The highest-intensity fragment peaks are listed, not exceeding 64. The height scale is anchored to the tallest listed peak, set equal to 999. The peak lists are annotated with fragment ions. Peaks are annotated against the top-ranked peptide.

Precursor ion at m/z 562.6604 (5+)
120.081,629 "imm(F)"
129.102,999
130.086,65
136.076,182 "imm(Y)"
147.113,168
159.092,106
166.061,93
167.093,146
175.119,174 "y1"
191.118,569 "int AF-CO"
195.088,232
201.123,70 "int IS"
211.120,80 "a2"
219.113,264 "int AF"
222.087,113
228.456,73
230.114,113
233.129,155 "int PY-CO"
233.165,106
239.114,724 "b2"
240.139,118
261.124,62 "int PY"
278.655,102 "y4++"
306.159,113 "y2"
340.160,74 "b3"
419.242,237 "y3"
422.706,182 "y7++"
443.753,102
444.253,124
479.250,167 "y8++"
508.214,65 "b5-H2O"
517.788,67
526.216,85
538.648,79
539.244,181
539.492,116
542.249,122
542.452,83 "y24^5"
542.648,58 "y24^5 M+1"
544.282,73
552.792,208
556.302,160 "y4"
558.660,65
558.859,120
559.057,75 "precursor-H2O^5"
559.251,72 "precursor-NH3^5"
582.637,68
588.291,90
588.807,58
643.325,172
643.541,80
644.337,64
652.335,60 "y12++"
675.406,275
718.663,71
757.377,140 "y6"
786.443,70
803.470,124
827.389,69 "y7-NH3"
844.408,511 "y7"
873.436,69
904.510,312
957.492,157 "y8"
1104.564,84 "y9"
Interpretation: THTGEKPYECEKCGAAFISNSHLMR, 0.99
Modifications: none | Molecular formula: C119H185N35O38S3 | Monoisotopic mass: 2808.2782 Da | Backbone bonds with an ion: 12 of 24 | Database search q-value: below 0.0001 | Source protein: Zinc finger protein 35 (ZNF35, P13682) | Position in protein: 495-519 | Species: Homo sapiens | Measured neutral mass: 2808.266 Da | Order not shown by the fragments: G4-C13, G14-A16, N20-S21

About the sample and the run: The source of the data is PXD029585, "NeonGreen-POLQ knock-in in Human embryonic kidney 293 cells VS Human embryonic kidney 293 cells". The sample analysed here came from Homo sapiens. Conditions of this sample: strain: HEK-293T; material: nuclear extract; extract: mNeonGreen-Trap immunoprecipitation. Enzymatic digestion was performed using trypsin. Setup: Orbitrap Exploris 480, HCD.